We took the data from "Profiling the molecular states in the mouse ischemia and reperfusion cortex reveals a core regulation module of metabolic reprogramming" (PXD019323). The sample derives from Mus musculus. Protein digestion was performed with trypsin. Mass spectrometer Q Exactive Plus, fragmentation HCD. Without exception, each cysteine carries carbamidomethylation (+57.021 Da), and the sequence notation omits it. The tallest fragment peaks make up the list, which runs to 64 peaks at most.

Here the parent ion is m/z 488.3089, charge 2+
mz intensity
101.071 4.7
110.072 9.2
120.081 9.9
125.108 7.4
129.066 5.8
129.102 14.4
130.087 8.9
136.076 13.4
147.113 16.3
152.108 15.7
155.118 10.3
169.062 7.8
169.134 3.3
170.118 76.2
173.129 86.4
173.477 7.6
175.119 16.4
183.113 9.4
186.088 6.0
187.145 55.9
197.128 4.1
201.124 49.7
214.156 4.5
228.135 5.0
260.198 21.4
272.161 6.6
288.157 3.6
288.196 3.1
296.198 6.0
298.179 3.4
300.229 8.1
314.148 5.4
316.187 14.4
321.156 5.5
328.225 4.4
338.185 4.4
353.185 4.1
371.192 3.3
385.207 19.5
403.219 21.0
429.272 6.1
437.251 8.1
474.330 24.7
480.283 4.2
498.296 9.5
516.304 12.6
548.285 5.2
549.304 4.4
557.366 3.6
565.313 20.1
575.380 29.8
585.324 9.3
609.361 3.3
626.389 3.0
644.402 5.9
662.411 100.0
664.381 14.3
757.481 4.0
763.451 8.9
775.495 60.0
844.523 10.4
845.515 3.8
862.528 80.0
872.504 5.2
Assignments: 147.113: y1 +K | 260.198: y2 +L | 474.330: y3 +K(+86.04) | 575.380: y4 +T | 288.196: y4 2+ | 662.411: y5 +S | 775.495: y6 +L | 862.528: y7 +S | 201.124: b2 +LS | 129.102: y1-H2O | 130.087: y1-NH3 | 557.366: y4-H2O | 644.402: y5-H2O | 757.481: y6-H2O | 844.523: y7-H2O | 183.113: b2-H2O | 296.198: b3-H2O | 173.129: a2 | 288.157: internal SLS | 298.179: internal TK(+86.04)-H2O | 300.229: internal K(+86.04)L-CO | 316.187: internal TK(+86.04) | 328.225: internal K(+86.04)L | 385.207: internal STK(+86.04)-H2O | 403.219: internal STK(+86.04) | 429.272: internal TK(+86.04)L | 516.304: internal LSTK(+86.04)
Candidates:
1. LSLSTK(+86.04)LK - 0.90
Elemental formula: C44H82N10O14
Matched intensity: 62%
Bonds covered: 7 of 7
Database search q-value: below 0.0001
Protein: Myosin-9 (Myh9, Q8VDD5)
Organism: Mus musculus